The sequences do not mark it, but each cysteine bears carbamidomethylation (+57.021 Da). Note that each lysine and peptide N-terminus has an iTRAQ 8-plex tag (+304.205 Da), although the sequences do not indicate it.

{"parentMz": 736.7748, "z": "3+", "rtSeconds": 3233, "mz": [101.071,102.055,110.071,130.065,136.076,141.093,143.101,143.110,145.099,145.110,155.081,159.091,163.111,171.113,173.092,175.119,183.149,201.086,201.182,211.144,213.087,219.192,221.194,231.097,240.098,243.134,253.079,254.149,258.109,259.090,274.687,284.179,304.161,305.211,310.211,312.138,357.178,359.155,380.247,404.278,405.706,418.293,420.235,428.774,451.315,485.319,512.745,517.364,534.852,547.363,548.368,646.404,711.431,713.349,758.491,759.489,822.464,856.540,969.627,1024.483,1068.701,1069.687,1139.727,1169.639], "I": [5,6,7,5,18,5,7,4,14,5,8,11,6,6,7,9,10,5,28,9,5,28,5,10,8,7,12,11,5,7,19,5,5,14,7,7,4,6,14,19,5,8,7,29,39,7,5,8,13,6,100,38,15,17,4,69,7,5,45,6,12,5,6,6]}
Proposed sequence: VLELPIVATEQYPK (confident)
Modifications: only the fixed ones; Chemical formula: C89[13C]14H170N22[15N]2O28; Monoisotopic mass: 2207.3027 Da; Precursor error: -0.0 ppm; Matched intensity: 61%; Bonds covered: 11 of 13; Protein match: Isochorismatase domain-containing protein 1 (C7M84_021126, A0A423SAB7); Protein's organism: Penaeus vannamei; Precursor neutral mass: 2207.303 Da; Residues whose order the peaks leave open: T9-Q11
Interpreted peaks: 451.32 (y(1)) | 548.37 (y(2)) | 274.69 (y(2)++) | 711.43 (y(3)) | 404.28 (b(1)) | 517.36 (b(2)) | 646.40 (b(3)) | 759.49 (b(4)) | 856.54 (b(5)) | 969.63 (b(6)) | 1068.70 (b(7)) | 1139.73 (b(8)) | 822.46 (y(4)-NH3) | 155.08 (internal AT-H2O) | 171.11 (internal VA) | 173.09 (internal AT) | 183.15 (internal LP-CO) | 211.14 (internal LP) | 213.09 (internal TE-H2O) | 231.10 (internal TE) | 240.10 (internal EQ-H2O) | 243.13 (internal LE) | 258.11 (internal EQ) | 310.21 (internal PIV) | 359.16 (internal TEQ) | 101.07 (immonium Q) | 102.06 (immonium E) | 136.08 (immonium Y) | 305.21 (tag ion)

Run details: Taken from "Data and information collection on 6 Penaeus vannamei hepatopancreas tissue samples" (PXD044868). The sample comes from Penaeus vannamei. Sample conditions: material: hepatopancreas; treatment: white spot syndrome virus infection; time: 12 h post infection. Enzymatic digestion was performed using trypsin. Instrument of acquisition: Q Exactive HF.